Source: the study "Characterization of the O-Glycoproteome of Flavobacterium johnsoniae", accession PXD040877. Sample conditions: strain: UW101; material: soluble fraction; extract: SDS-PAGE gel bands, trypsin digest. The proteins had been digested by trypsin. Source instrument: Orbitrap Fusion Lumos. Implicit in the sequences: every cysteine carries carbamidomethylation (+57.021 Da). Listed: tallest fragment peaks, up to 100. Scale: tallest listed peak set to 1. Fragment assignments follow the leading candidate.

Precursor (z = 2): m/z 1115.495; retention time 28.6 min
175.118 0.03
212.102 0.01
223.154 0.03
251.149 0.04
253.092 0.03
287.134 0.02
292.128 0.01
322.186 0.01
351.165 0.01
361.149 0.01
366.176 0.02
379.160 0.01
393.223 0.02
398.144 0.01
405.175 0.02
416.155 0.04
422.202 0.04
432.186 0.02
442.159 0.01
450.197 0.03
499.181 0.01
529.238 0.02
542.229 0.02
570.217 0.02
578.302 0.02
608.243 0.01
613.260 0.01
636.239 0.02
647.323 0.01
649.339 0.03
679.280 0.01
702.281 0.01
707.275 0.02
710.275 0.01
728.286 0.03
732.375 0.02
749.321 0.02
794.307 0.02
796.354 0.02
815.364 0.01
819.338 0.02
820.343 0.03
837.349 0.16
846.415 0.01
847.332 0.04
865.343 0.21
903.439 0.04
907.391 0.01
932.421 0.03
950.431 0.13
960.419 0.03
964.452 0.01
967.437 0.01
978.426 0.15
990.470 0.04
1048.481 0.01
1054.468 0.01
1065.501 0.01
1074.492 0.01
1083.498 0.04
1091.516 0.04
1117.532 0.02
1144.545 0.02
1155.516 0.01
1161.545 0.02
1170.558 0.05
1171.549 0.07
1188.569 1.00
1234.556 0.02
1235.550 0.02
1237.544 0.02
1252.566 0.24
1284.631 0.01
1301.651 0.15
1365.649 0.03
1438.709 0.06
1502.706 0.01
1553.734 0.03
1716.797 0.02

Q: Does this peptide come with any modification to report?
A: Yes, the peptide carries oxidation on M15.

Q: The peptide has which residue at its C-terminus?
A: R, that is, arginine.

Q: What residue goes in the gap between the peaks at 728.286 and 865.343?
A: Spacing 137.057 -> histidine (H), residue mass 137.059.

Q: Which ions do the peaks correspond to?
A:
- y1 +R, 175.12
- y2 +F, 322.19
- y3 +A, 393.22
- y5 +GQ, 578.30
- y6 +A, 649.34
- y9 +GNM(+15.99), 967.44
- y10 +S, 1054.47
- y11 +T, 1155.52
- y12 +P, 1252.57
- y13 +L, 1365.65
- y14 +H, 1502.71
- b4, 287.13
- b5 +Y, 450.20
- b6 +Y, 613.26
- b7 +D, 728.29
- b8 +H, 865.34
- b9 +L, 978.43
- y7-CH4SO, 732.38
- y8-CH4SO, 846.42
- y9-CH4SO, 903.44
- y10-CH4SO, 990.47
- y11-CH4SO, 1091.52
- y12-CH4SO, 1188.57
- y12-H2O, 1234.56
- y12-NH3, 1235.55
- y13-CH4SO, 1301.65
- y14-CH4SO, 1438.71
- y15-CH4SO, 1553.73
- y16-CH4SO, 1716.80
- b3-H2O, 212.10
- b5-H2O, 432.19
- b7-H2O, 710.28
- b8-H2O, 847.33
- b9-H2O, 960.42
- b10-H2O^2+, 529.24
- a5, 422.20
- a8, 837.35
- a9, 950.43
- precursor-CH4SO^2+, 1083.50
- int(AGY), 292.13
- int(DHL), 366.18
- int(SAGY), 379.16
- int(YDH), 416.16
- int(YYD), 442.16
- int(GYYD), 499.18

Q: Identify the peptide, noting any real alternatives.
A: ASAGYYDHLPTSGNM(+15.99)AGQAFR, 99%

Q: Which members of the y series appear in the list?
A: y1, y2, y3, y5, y6, y9, y10, y11, y12, y13 and y14.

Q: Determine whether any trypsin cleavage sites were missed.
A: None were missed.

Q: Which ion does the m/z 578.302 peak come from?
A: The ion observed at m/z 578.302 is y5. It represents the last 5 residues (GQAFR), charge 1+.